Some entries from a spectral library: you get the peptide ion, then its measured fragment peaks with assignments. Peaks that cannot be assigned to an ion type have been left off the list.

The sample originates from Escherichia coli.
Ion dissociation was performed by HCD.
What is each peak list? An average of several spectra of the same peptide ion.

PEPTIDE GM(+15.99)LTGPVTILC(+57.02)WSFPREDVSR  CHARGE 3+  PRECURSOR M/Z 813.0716
> 169.133=108 int(PV-28)
> 175.119=155 y1
> 197.128=85 int(PV)
> 201.123=47 int(VT)
> 205.064=762 b2
> 261.125=49 int(M(+15.99)L)
> 272.160=38 int(LTG)
> 290.151=40 a3
> 298.176=42 int(PVT)
> 318.148=160 b3
> 361.220=317 y3
> 401.185=44 b4-18
> 412.219=67 b5-64
> 419.195=140 b4
> 503.261=35 y8^2
> 639.815=37 y10^2
> 719.832=87 y11^2
> 776.372=194 y12^2
> 807.403=37 precursor-17^3
> 832.916=157 y13^2
> 841.416=88 y7-17
> 858.443=40 y7
> 883.438=388 y14^2
> 932.975=75 y15^2
> 988.489=46 y8-17
> 1001.008=38 y17-18^2
> 1001.505=61 y17-17^2
> 1010.011=1000 y17^2
> 1051.530=51 y18-18^2
> 1060.535=807 y18^2
> 1075.520=49 y9-17
> 1108.071=46 y19-18^2
> 1117.076=384 y19^2
> 1261.600=36 y10-17
> 1421.627=47 y11-17
> 1534.713=40 y12-17
> 1658.798=41 b15-18
Chance of being right: 99%

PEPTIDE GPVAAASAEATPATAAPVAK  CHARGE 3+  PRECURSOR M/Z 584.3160
> 127.087=363 a2
> 129.102=543 y1-18
> 130.087=233 y1-17
> 143.081=70 int(AA)
> 143.118=86 int(VA-28)
> 147.113=333 y1
> 155.082=625 b2
> 169.133=294 int(PV-28)
> 171.113=93 int(VA)
> 197.129=198 int(PV)
> 200.140=94 y2-18
> 201.124=133 y2-17
> 218.150=338 y2
> 226.155=201 a3
> 240.134=80 int(AAP)
> 242.150=124 int(VAA)
> 254.150=279 b3
> 288.119=74 int(SAE)
> 297.192=146 a4
> 325.187=221 b4
> 368.231=101 a5
> 396.223=197 b5
> 404.240=289 y9-18^2
> 413.247=357 y9^2
> 414.272=1000 y4
> 467.261=188 b6
> 485.309=300 y5
> 536.282=115 b7-18
> 556.346=312 y6
> 607.320=97 b8-18
> 625.331=105 b8
> 657.394=715 y7
> 728.432=443 y8
> 736.362=123 b9-18
> 754.372=279 b9
> 807.477=130 y9-18
> 825.487=854 y9
Chance of being right: 99%